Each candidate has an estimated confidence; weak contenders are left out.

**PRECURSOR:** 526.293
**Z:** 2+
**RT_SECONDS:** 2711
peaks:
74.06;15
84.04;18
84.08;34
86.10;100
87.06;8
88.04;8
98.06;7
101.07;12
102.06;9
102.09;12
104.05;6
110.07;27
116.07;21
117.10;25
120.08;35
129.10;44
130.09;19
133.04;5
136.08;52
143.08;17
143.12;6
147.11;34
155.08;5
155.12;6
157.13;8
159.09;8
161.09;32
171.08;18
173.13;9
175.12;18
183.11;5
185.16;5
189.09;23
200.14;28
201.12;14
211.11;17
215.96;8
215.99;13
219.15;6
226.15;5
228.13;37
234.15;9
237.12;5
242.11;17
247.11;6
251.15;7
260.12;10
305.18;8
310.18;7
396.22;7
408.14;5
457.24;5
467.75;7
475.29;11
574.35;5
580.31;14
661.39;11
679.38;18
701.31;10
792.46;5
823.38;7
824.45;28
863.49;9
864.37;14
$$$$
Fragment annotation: 147.11 = y1 +K, 305.18 = y3 +SA, 580.31 = y5 +FQ, 679.38 = y6 +V, 792.46 = y7 +I, 863.49 = y8 +A, 189.09 = b2 +TS, 260.12 = b3 +A, 129.10 = y1-H2O, 130.09 = y1-NH3, 200.14 = y2-H2O, 201.12 = y2-NH3, 171.08 = b2-H2O, 242.11 = b3-H2O, 74.06 = a1, 161.09 = a2, 84.04 = Imm-Q-NH3, 84.08 = Imm-K-NH3, 86.10 = Imm-L/I, 101.07 = Imm-Q, 120.08 = Imm-F
Candidate: TSAIVFQSAK
Probability: 0.99
Chemical formula: C47H78N12O15
Calculated monoisotopic mass: 1050.5710 Da
Share of listed intensity explained: 50%
Cleavages seen: 6 of 9
Neutral mass: 1050.571 Da
Residues the ladder does not order: T1-S2, F6-Q7, S8-A9

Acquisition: Proteins were subjected to digestion with trypsin. MS/MS on Q Exactive HF-X, fragmentation by HCD.